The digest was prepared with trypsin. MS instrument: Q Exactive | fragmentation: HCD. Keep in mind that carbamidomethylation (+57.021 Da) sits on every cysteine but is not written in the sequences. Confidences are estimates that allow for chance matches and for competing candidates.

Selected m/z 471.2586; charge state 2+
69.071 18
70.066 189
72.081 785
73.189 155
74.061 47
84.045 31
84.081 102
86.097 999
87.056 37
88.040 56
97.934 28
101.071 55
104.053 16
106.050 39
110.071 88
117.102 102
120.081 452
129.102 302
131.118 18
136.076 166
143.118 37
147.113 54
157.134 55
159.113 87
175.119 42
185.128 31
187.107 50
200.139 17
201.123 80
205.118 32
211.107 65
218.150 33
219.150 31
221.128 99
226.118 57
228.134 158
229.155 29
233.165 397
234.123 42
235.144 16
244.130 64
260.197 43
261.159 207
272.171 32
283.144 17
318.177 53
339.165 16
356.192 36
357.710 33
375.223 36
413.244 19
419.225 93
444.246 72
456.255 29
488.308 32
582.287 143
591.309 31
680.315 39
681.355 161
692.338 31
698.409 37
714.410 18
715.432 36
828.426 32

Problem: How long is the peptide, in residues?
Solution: A total of 8 residues.

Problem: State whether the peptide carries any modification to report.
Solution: None.

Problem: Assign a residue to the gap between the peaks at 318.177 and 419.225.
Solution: The spacing of 101.048 matches threonine (T), whose residue mass is 101.048.

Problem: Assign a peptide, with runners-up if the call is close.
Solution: LFVYTGNK
Reliability: secure

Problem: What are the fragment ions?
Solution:
  72.081 imm(V)
  74.061 imm(T)
  84.081 imm(K-NH3)
  86.097 imm(L/I)
  87.056 imm(N)
  120.081 imm(F)
  129.102 y1-H2O
  136.076 imm(Y)
  147.113 y1
  233.165 a2
  244.130 y2-NH3
  261.159 b2
  318.177 y3
  419.225 y4
  582.287 y5
  681.355 b6
  828.426 y7